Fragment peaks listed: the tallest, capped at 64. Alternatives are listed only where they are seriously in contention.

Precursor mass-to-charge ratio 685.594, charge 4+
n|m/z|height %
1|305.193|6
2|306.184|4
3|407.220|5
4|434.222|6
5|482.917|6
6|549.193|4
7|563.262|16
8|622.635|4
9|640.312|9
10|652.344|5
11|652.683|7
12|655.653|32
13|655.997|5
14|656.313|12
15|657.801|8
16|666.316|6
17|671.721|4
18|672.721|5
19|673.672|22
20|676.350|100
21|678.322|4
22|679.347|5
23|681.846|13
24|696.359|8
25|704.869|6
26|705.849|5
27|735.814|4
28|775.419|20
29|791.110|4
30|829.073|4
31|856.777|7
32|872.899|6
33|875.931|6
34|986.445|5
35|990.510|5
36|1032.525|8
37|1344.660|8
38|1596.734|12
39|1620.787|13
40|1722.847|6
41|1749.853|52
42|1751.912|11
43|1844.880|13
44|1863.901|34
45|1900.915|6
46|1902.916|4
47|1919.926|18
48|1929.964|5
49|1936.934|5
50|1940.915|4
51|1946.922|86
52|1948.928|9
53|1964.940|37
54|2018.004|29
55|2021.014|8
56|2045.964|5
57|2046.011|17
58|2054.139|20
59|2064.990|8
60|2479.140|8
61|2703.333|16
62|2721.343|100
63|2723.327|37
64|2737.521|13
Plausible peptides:
  IIQHLM[+15.9949]DKLGDQPDENTVIEEASK (confidence 90%)
Modified residues: oxidation on M6
Monoisotopic mass: 2738.3433 Da
Backbone bonds with an ion: 9 of 23
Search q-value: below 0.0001
Stretches of unproven order: I1-K8, L9-Q12, P13-D14, E21-K24
Identified fragments: 434.222 -> y4, 563.262 -> y5, 655.653 -> b17 3+, 657.801 -> y12-NH3 2+, 666.316 -> y12 2+, 676.350 -> y6, 696.359 -> b12-NH3 2+, 704.869 -> b12 2+, 775.419 -> y7, 872.899 -> y16 2+, 990.510 -> y9, 1032.525 -> b18 2+, 1620.787 -> b14, 1749.853 -> b15, 1863.901 -> b16, 1936.934 -> a17, 1946.922 -> b17-H2O, 1964.940 -> b17, 2046.011 -> b18-H2O

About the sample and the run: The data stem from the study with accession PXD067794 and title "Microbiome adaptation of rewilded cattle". The sample analysed here came from Bos taurus. Recorded for this sample: material: feces; setting: rewilded free-ranging herd, forest and coastal foraging; extract: microbial cell protein, in-gel tryptic digest. The digestion used trypsin. Acquired on timsTOF Pro.